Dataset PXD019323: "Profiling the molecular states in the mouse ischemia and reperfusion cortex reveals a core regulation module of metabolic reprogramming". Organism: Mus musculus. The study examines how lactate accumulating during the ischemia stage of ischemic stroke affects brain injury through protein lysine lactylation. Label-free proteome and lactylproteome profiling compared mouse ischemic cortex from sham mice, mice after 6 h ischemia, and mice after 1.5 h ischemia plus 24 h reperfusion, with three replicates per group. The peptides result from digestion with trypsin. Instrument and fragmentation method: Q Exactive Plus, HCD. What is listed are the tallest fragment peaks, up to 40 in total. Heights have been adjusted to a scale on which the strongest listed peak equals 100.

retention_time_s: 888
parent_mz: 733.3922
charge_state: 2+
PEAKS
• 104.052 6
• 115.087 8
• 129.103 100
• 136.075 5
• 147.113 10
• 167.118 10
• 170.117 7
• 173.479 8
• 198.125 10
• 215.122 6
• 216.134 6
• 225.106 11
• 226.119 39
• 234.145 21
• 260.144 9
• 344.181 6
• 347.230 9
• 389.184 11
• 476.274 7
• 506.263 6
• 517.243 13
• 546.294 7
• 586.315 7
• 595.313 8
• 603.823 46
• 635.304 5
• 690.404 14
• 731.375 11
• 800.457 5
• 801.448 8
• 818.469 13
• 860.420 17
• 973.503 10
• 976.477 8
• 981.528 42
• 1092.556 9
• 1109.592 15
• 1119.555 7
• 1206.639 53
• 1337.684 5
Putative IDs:
  KMPQYQK[hydroxyisobutyryl]ELSK - strong
Modified residues: hydroxyisobutyrylation on K7 | Molecular formula: C65H108N16O20S | Matched intensity: 88% | Bonds covered: 10 of 10 | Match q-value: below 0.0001 | Taxon: Mus musculus | Order not fixed by the main ion series: none
Annotated peaks: y_1-H2O (129.103), y_9 (1206.639), y_9(2+) (603.823), y_7 (981.528), int. PQ (226.119), y_2 (234.145), int. PQYQK[hydroxyisobutyryl]E (860.420), y_8 (1109.592), y_5 (690.404), int. PQYQ (517.243), y_6 (818.469), int. PQYQK[hydroxyisobutyryl] (731.375), int. PQY (389.184), int. PQ-CO (198.125), y_1 (147.113), b_2 (260.144), y_8-NH3 (1092.556), y_3 (347.230), y_9-NH3(2+) (595.313), y_6-NH3 (801.448), y_8-H2O(2+) (546.294), y_4 (476.274), b_8 (1119.555), int. K[hydroxyisobutyryl]E (344.181), y_2-H2O (216.134), M immonium (104.052), int. YQK[hydroxyisobutyryl] (506.263), int. YQK[hydroxyisobutyryl]E (635.304), y_10 (1337.684), Y immonium (136.075), y_6-H2O (800.457)